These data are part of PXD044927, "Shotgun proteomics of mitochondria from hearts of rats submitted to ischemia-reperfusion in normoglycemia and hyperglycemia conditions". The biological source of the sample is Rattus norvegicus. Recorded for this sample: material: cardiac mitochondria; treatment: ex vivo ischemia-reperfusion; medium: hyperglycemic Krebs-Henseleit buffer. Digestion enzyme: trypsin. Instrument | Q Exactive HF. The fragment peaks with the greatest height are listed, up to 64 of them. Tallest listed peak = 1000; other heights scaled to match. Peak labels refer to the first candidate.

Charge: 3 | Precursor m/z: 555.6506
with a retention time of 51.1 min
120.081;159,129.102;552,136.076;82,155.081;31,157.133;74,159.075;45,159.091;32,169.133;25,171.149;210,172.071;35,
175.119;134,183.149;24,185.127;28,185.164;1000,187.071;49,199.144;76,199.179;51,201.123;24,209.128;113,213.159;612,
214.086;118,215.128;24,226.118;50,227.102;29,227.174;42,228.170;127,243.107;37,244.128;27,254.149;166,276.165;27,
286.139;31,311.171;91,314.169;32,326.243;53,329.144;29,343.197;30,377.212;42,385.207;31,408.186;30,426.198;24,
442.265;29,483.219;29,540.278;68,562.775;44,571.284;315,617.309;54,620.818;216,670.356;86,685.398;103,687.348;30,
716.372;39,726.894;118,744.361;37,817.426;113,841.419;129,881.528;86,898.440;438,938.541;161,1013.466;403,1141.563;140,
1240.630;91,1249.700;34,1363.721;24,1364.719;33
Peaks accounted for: 120.081 (imm(F)); 136.076 (imm(Y)); 155.081 (internal GP); 171.149 (internal VV-CO); 175.119 (y1); 185.164 (a2); 199.144 (internal VV); 199.179 (internal II-CO); 213.159 (b2); 227.174 (internal II); 228.170 (internal VK); 244.128 (internal KD); 276.165 (y2); 326.243 (b3); 343.197 (internal VKD); 377.212 (y3); 442.265 (internal VVKD); 540.278 (y4); 562.775 (y10-NH3++); 571.284 (y10++); 620.818 (y11++); 670.356 (y12++); 687.348 (y5); 726.894 (y13++); 744.361 (y6); 841.419 (y7); 898.440 (y8); 1013.466 (y9); 1141.563 (y10); 1240.630 (y11)
Proposed peptides: {"VIIVVKDGPGFYTTR": 0.99}
PTMs: none; Elemental formula: C78H125N19O21; Backbone bonds with an ion: 13 of 14; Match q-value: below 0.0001; Source protein: Trifunctional enzyme subunit alpha, mitochondrial (Hadha, Q64428); Residues: 535-549; Precursor neutral mass: 1663.930 Da